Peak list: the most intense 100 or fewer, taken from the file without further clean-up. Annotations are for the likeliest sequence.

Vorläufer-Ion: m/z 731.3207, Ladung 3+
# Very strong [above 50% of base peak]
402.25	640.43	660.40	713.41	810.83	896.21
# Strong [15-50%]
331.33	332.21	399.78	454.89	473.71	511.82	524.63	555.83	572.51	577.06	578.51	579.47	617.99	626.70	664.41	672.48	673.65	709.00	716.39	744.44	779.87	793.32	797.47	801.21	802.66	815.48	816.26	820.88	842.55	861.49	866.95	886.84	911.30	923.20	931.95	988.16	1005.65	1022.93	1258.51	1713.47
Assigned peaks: 331.33: y3 +LAK; 402.25: y4 +A; 473.71: y5 +A; 572.51: y6 +V; 673.65: y7 +T; 744.44: y8 +A; 815.48: y9 +A; 801.21: y17^2+; 810.83: b16^2+; 896.21: b18^2+ +VA; 988.16: b20^2+ +AL; 797.47: y9-H2O; 842.55: y18-H3PO4^2+; 911.30: y19-H2O^2+; 640.43: b13-H3PO4^2+; 886.84: y10 or b18-H2O^2+
Top hit: S(ph)EGGT(ph)SEQLAADAAATVAALAK (about even) / S(ph)EGGTS(ph)EQLAADAAATVAALAK (less likely)
Localization is not certain.

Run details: Sample details: organism: Chlamydomonas reinhardtii; material: cells; genotype: wild type; medium: photoautotrophic, nitrogen-deficient, air with 5% CO2. Proteolytic enzyme: trypsin. Measured on LTQ Orbitrap. Low-resolution MS/MS; allow 0.5 m/z on fragment masses.